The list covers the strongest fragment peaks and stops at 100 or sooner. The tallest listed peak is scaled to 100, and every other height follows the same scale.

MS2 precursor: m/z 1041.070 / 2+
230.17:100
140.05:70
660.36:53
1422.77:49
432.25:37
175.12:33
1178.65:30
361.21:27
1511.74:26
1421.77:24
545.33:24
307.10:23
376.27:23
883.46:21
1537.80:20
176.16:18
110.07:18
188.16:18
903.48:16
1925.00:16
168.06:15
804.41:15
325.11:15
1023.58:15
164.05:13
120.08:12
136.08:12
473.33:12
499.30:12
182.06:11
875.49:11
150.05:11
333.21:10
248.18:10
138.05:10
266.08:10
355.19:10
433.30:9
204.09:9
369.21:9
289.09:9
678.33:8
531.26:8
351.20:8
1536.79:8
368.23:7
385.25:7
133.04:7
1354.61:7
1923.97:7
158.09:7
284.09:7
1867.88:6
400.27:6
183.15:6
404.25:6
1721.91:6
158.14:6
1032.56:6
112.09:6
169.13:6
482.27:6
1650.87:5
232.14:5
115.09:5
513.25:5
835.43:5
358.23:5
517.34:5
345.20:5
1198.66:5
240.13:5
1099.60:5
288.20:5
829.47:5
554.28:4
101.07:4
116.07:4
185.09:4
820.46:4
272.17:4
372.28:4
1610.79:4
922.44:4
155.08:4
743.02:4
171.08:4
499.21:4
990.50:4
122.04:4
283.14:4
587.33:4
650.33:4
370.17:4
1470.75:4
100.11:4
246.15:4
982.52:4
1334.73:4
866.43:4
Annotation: 112.09 = Imm-R-17 | 158.09 = y1-17 | 175.12 = y1 | 230.17 = cleaved tag | 288.20 = y2 | 333.21 = a1 | 355.19 = int(VPGT) | 361.21 = b1 | 368.23 = y3-17 | 385.25 = y3 | 404.25 = a2 | 432.25 = b2 | 482.27 = y4-17 | 499.21 = int(PGTEN) | 499.30 = y4 | 517.34 = a3 | 545.33 = b3 | 660.36 = b4 | 804.41 = b6 | 866.43 = y8-17 | 875.49 = a7 | 883.46 = y8 | 903.48 = b7 | 982.52 = y9 | 1099.60 = b9 | 1178.65 = y11 | 1198.66 = b10 | 1334.73 = y13 | 1421.77 = y14 | 1536.79 = y15
Leading candidate: [TMT6plex]-MAIN[Deamidated]SGVPVVPGTENPIR (99%)
PTMs: a TMT 6/10/11-plex tag on the N-terminus and deamidation on N4
Chemical formula: C88[13C]4H154N23[15N]O28S
Monoisotopic mass: 2080.1190 Da
Intensity explained: 42%
Precursor neutral mass: 2080.125 Da
Order taken from the database: P8-V9, P11-E14

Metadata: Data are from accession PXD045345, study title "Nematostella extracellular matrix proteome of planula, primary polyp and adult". Sample species: Nematostella vectensis. Recorded for this sample: material: decellularized mesoglea (extracellular matrix). The sample was digested using trypsin. Instrument | Q Exactive.